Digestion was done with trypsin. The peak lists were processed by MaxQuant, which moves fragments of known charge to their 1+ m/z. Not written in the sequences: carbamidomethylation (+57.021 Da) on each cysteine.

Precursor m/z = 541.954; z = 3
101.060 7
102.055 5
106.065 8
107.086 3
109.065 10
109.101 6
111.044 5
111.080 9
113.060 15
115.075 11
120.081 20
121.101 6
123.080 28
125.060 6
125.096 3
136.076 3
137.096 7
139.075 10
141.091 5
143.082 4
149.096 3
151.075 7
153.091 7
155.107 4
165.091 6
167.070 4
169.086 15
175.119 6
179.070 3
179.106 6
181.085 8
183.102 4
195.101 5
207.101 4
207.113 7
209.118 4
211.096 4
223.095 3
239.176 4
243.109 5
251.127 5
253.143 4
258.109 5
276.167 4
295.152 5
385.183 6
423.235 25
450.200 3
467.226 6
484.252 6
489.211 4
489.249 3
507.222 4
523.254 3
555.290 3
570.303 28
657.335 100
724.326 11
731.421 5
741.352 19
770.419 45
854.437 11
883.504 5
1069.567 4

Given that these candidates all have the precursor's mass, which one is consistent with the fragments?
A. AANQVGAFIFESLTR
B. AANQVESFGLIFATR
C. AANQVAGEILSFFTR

Option C, AANQVAGEILSFFTR. The number of matched b and y ions is 5 for A, 5 for B and 14 for C.

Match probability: 99%
Identified fragments: 657.34 y5 | 770.42 y6 | 570.30 y4 | 423.24 y3 | 120.08 imm(F) | 741.35 b8 | 854.44 b9 | 724.33 b8-NH3 | 385.18 b4 | 484.25 b5 | 175.12 y1 | 467.23 b5-NH3 | 258.11 internal-AGE | 883.50 y7 | 102.06 imm(E) | 243.11 internal-NQ | 1069.57 y9 | 276.17 y2 | 143.08 b2 | 555.29 b6